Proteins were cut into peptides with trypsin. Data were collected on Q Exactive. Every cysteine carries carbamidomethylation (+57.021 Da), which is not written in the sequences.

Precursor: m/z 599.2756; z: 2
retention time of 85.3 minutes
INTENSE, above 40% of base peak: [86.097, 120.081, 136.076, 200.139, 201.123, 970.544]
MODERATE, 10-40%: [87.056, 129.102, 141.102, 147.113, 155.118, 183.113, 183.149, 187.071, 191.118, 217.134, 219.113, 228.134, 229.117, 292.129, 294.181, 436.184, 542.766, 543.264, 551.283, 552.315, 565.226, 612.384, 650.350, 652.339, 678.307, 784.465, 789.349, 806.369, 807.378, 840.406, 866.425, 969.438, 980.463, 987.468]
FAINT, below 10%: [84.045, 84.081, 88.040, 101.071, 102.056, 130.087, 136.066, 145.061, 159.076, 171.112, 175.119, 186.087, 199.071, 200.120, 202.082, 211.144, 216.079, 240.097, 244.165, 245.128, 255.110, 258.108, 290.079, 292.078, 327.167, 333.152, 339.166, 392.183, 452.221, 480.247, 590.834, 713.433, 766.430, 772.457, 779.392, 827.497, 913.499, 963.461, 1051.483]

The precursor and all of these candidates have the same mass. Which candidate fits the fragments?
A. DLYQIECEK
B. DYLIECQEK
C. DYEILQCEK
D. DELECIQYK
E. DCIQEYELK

A.

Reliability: almost certain
Assigned peaks:
- y1, 147.11
- y3, 436.18
- y4, 565.23
- y5, 678.31
- y6, 806.37
- y7, 969.44
- b2, 229.12
- b3, 392.18
- y1-H2O, 129.10
- y1-NH3, 130.09
- y6-NH3, 789.35
- a1, 88.04
- a2, 201.12
- immonium E-H2O, 84.05
- immonium K-NH3, 84.08
- immonium L/I, 86.10
- immonium Q, 101.07
- immonium E, 102.06
- immonium Y, 136.08
- y6 isotope, 807.38
Probably co-isolated: FANSEVAGEFK [z=2] - b2 219.11, y2 294.18, b3 333.15, y4 480.25, y5 551.28, y6 650.35, y7 779.39, y8 866.43, y9 980.46